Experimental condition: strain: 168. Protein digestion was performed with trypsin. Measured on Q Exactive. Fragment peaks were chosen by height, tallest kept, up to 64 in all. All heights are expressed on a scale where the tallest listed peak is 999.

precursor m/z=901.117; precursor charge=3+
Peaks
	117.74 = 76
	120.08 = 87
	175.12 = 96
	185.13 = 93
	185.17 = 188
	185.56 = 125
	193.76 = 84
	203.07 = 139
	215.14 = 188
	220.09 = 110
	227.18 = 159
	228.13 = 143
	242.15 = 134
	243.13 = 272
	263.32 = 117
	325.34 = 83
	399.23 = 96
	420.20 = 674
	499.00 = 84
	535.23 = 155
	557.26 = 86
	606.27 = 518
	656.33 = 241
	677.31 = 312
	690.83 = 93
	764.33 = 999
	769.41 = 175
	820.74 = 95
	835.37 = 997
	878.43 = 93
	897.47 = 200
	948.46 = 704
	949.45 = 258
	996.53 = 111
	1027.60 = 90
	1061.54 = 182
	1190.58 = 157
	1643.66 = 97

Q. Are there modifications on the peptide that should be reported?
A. No modifications to list.

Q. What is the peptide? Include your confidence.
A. IVDAEQLQVEEGSLEIIASAADGGMR
Estimated confidence: 0.99

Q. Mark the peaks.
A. y8 (764.33); y9 (835.37); y10 (948.46); y4 (420.20); y6 (606.27); y7 (677.31); internal LE (243.13); b6 (656.33); b8 (897.47); a2 (185.17); internal LE-CO (215.14); y11 (1061.54); b7 (769.41); internal II (227.18); y12 (1190.58); y5 (535.23); internal QV (228.13); internal QL (242.15); b9 (996.53); y1 (175.12); b4 (399.23); internal IA (185.13)

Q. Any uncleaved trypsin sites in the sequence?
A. There are none.